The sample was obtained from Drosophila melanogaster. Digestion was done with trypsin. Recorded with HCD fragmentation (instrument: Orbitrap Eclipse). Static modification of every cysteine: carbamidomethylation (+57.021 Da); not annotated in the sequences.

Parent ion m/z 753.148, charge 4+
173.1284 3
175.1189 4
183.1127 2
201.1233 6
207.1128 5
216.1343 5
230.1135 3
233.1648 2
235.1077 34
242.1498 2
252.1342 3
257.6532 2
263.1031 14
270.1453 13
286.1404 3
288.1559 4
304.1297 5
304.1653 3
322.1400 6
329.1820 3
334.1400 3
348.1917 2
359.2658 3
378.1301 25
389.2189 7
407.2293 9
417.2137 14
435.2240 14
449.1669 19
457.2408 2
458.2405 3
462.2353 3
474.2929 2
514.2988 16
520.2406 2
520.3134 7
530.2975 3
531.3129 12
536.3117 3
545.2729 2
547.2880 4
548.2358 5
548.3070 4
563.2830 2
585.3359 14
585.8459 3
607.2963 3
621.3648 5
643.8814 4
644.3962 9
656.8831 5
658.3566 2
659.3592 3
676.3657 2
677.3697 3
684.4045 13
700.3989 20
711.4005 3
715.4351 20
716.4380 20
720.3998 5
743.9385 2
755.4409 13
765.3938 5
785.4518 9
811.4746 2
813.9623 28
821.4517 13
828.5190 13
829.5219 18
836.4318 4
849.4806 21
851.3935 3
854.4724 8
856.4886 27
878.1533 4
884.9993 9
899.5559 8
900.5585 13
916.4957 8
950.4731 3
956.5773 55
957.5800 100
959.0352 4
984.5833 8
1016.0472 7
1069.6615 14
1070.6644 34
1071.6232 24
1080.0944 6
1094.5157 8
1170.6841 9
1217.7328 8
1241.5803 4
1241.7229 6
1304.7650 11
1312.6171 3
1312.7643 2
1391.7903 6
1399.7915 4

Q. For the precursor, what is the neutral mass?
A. It is 3008.563 Da, since (m/z − 1.00728) × 4 gives that value.

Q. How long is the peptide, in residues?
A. Length: 30 residues.

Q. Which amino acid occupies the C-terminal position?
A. R, that is, arginine.

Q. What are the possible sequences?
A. DFDAVGFVKDFAAGGISAAVSKTAVAPIER
Estimated confidence: confident

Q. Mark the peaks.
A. a(2)+ at 235.1077 | y(17)++ at 813.9623 | y(8)+ at 856.4886 | b(3)+ at 378.1301 | y(10)+ at 1071.6232 | y(18)++ at 849.4806 | y(14)++ at 700.3989 | b(4)+ at 449.1669 | y(4)+ at 514.2988 | y(5)+ at 585.3359 | b(2)+ at 263.1031 | y(25)+++ at 821.4517 | y(7)+ at 755.4409 | y(6)+ at 684.4045 | y(11)+ at 1170.6841 | y(19)++ at 884.9993 | y(16)++ at 785.4518 | y(28)+++ at 916.4957 | y(9)+ at 984.5833 | b(10)+ at 1094.5157 | y(26)+++ at 854.4724 | y(21)++ at 1016.0472 | y(22)++ at 1080.0944 | y(12)+ at 1241.7229 | y(12)++ at 621.3648 | internal SK at 216.1343 | y(13)++ at 656.8831 | b(5)+ at 548.2358 | y(22)+++ at 720.3998 | y(14)+ at 1399.7915 | y(27)+++ at 878.1533 | b(11)+ at 1241.5803 | y(1)+ at 175.1189 | internal FDA at 334.1400 | internal DAV at 286.1404 | b(12)+ at 1312.6171 | internal KDFA at 462.2353 | y(11)++ at 585.8459 | internal SAA at 230.1135 | y(10)++ at 536.3117 | y(2)+ at 304.1653 | internal GISA at 329.1820 | b(8)+ at 851.3935 | internal AAV at 242.1498 | y(4)++ at 257.6532 | a(5)+ at 520.2406 | y(13)+ at 1312.7643
Apparently also in the isolation window: LSSFIGAIAIGDLVK, 2+, precursor 752.44. Ions: b(2)+ at 201.1233 | b(3)+ at 288.1559 | y(3)+ at 359.2658 | b(4)+ at 435.2240 | y(4)+ at 474.2929 | y(5)+ at 531.3129 | b(5)+ at 548.3070 | y(6)+ at 644.3962 | b(7)+ at 676.3657 | y(7)+ at 715.4351 | y(8)+ at 828.5190 | y(9)+ at 899.5559 | y(10)+ at 956.5773 | y(11)+ at 1069.6615